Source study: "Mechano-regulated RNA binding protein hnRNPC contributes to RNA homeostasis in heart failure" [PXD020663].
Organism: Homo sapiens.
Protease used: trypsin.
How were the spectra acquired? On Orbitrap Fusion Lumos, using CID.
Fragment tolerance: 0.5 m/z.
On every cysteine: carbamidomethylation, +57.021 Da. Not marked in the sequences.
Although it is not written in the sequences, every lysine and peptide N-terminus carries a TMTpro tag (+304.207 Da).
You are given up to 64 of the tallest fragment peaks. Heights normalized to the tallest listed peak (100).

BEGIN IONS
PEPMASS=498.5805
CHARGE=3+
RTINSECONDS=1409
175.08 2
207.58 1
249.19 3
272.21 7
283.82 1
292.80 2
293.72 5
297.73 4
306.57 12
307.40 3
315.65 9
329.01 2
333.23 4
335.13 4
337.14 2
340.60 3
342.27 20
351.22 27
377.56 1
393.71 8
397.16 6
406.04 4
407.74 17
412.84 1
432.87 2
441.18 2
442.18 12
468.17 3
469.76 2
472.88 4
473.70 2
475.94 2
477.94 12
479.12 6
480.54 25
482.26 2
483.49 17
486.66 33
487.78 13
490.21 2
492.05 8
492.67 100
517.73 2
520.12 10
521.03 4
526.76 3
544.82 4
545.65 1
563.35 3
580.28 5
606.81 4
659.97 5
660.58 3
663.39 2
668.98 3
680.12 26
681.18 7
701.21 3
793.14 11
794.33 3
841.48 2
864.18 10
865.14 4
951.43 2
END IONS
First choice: HTSALCNACR
Match confidence: 0.99
Mods: only the fixed ones | Calculated mass: 1492.7200 Da | Share of listed intensity explained: 59% | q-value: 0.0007 | Protein: Talin-2 (TLN2, Q9Y4G6) | Precursor neutral mass: 1492.720 Da
Annotated peaks:
y2 +CR: 335.13
y3 +A: 406.04
y4 +N: 520.12
y5 +C: 680.12
y5++: 340.60
y6 +L: 793.14
y6++: 397.16
y7 +A: 864.18
y9++ +TS: 526.76
b1 +H: 442.18
b3++ +TS: 315.65
b4 +A: 701.21
b4++: 351.22
b5++ +L: 407.74
b7++ +CN: 544.82
b8++ +A: 580.28
b3-H2O++: 306.57
b4-H2O++: 342.27
p-H2O+++: 492.67
y4 M+1: 521.03
y5 M+1: 681.18
y6 M+1: 794.33
y7 M+1: 865.14